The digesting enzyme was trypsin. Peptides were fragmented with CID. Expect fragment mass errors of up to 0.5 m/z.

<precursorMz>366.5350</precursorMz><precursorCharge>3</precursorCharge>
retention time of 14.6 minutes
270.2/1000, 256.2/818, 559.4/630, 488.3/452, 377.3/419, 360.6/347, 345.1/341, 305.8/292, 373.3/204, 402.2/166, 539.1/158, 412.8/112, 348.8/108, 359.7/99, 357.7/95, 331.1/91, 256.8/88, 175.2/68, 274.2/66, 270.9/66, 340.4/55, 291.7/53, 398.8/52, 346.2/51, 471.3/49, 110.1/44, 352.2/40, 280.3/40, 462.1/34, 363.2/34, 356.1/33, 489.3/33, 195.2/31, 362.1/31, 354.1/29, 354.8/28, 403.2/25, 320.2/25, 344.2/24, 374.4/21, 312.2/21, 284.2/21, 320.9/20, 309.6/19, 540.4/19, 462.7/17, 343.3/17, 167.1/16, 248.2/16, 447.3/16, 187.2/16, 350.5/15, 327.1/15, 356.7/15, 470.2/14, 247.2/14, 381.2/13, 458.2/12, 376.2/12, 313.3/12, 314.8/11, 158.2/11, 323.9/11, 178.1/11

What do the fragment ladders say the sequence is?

The precursor appears at m/z 366.5350 with charge 3+; its neutral mass is 1096.583 Da.

With water plus a proton (19.018) as the starting point, the y ladder from the C-terminus reads:
y1 175.2: +156.2 = R
y2 274.2: +99.0 = V
y3 373.3: +99.1 = V
y4 488.3: +115.0 = D
y5 559.4: +71.1 = A
MH+ - last y ion: 538.2 = a gap, left open

b ladder, read from the N-terminal end, beginning with a proton (1.007):
b1 345.1: +344.1 = D with the terminal +229.16
b2 402.2: +57.1 = G
b3 539.1: +136.9 = H

The peptide assignment is (tmt)-DGHADVVR, for which the calculated mass is 1096.583 Da.

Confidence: secure, 99%
Explained peaks:
  175.2 y1
  274.2 y2
  373.3 y3
  488.3 y4
  559.4 y5
  280.3 y5²⁺
  348.8 y6²⁺
  377.3 y7²⁺
  345.1 b1
  402.2 b2
  539.1 b3
  270.2 b3²⁺
  305.8 b4²⁺
  363.2 b5²⁺
  412.8 b6²⁺
  256.2 y2-H2O
  360.6 precursor-H2O³⁺
  110.1 immonium H
  374.4 y3 13C
  403.2 b2 13C
  489.3 y4 13C